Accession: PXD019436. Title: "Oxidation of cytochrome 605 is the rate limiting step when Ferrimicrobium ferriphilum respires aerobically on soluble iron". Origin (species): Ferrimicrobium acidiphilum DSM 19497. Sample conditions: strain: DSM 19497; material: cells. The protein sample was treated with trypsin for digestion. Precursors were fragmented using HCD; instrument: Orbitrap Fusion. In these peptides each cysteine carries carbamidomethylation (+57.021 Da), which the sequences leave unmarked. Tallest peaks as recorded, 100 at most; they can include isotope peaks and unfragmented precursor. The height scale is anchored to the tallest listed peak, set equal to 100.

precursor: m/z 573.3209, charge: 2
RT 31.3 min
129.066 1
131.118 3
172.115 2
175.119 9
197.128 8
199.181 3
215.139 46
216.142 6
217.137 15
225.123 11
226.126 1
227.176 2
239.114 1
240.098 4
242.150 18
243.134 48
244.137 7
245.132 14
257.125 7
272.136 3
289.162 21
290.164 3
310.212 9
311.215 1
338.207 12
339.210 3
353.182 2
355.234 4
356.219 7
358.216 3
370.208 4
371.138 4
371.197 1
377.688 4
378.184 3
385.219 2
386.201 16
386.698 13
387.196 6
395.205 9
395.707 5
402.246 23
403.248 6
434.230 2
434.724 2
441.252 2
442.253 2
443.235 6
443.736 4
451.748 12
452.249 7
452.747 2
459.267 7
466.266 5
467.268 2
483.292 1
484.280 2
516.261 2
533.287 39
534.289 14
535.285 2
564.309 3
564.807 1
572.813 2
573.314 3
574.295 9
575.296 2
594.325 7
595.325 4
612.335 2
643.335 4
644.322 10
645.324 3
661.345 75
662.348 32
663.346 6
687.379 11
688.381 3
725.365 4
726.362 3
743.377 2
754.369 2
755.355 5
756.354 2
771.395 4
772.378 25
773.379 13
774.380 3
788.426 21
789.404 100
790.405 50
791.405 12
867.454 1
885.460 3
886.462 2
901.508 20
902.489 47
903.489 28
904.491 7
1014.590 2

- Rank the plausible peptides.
  MLLTIDGQVR (0.99)

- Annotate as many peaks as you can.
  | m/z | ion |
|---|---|
| 175.119 | y1 |
| 217.137 | a2 |
| 245.132 | b2 |
| 358.216 | b3 |
| 385.219 | y3-NH3 |
| 386.201 | y7-NH3++ |
| 386.698 | y7-NH3++ 13C |
| 402.246 | y3 |
| 403.248 | y3 13C |
| 441.252 | b4-H2O |
| 459.267 | b4 |
| 564.309 | precursor-H2O++ |
| 564.807 | precursor-H2O++ 13C |
| 687.379 | b6 |
| 688.381 | b6 13C |
| 771.395 | y7-NH3 |
| 788.426 | y7 |
| 901.508 | y8 |
| 1014.590 | y9 |
Apparently also in the isolation window: ELIQQMLNR (2+, m/z 572.81): b2 243.134, y2 289.162, b3 356.219, b4 484.280, y4 533.287, b5 612.335, y5 661.345, b6 743.377, y6 789.404, y7 902.489